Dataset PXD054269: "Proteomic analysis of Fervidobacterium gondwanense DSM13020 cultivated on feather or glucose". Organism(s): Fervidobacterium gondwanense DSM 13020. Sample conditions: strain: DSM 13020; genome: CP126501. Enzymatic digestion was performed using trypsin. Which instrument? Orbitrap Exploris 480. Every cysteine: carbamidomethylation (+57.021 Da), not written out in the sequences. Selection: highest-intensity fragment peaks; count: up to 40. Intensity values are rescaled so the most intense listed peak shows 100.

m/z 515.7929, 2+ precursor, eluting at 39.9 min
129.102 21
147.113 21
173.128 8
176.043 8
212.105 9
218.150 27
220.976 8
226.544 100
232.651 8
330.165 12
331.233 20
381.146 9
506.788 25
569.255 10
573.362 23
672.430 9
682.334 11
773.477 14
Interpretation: QETVEILAK
Conf.: 0.99
Modifications: none
Molecular formula: C45H79N11O16
Calculated monoisotopic mass: 1029.5706 Da
Error: +0.6 ppm
Backbone bonds with an ion: 6 of 8
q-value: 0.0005
Organism: Fervidobacterium gondwanense
Precursor neutral mass: 1029.571 Da
Residues whose order the peaks leave open: Q1-E2, E5-I6
Ion assignments:
129.102 21 y1-H2O+
147.113 21 y1+
173.128 8 ?
176.043 8 ?
212.105 9 ?
218.150 27 y2+
220.976 8 ?
226.544 100 ?
232.651 8 ?
330.165 12 ETV internal
331.233 20 y3+
381.146 9 ?
506.788 25 precursor-H2O++
569.255 10 b5-H2O+
573.362 23 y5+
672.430 9 y6+
682.334 11 ?
773.477 14 y7+